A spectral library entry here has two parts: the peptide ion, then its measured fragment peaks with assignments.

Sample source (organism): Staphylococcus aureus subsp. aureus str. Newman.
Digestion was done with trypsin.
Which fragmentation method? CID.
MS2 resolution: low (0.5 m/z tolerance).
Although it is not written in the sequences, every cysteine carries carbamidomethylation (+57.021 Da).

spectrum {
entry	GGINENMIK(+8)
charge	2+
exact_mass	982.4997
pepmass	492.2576
155.13,7 [y(1)]
186.07,8
268.20,11 [y(2)]
348.19,8
371.26,7
426.42,9
435.16,41 [y(7)(2+)]
459.60,12
460.60,10
469.50,21
470.33,21
471.32,13
473.70,7
474.43,25
475.25,11
477.34,11
480.05,9
483.00,100 [precursor-H2O(2+)]
483.82,21
513.42,15 [y(4)]
569.42,14
617.34,7
629.75,32
635.33,11
636.35,9
637.44,15
642.33,22 [y(5)]
682.45,25
683.44,8
699.10,15
732.50,10
734.37,9
735.39,8
736.49,9
755.56,8
756.42,59 [y(6)]
797.53,35
798.52,15
812.43,17 [b(8)-NH3]
829.42,15 [b(8)]
}
Chance of being right: 0.99

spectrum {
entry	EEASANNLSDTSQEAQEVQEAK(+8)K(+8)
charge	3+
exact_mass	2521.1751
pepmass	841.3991
381.22,7
399.26,6 [b(4)-H2O]
452.26,6
584.35,3 [b(6)-H2O]
588.41,4 [y(10)(2+)]
679.08,3
681.37,4
691.43,4
695.94,6 [y(12)(2+)]
698.38,4 [b(7)-H2O]
720.42,3
726.22,8
731.84,5
746.58,11 [y(13)(2+)]
749.93,8
755.46,20
803.89,12 [y(14)(2+)]
804.70,6
806.64,5
811.39,18 [b(8)-H2O]
812.38,9 [b(8)-H2O isotope]
823.55,25
824.33,24
829.81,44 [b(16)-H2O(2+) or b(8)]
847.60,15 [y(7) or y(15)(2+)]
903.89,25 [y(16)(2+)]
904.59,15
952.91,5
961.20,48 [y(17)(2+)]
1009.41,13 [y(18)-H2O(2+)]
1010.07,7
1018.25,100 [y(18)(2+)]
1036.53,4
1045.29,13
1046.59,6 [y(9)]
1053.73,55 [y(19)(2+)]
1054.73,4
1088.77,5
1097.28,49 [y(20)(2+)]
1132.81,43 [y(21)(2+)]
}
Chance of being right: 0.99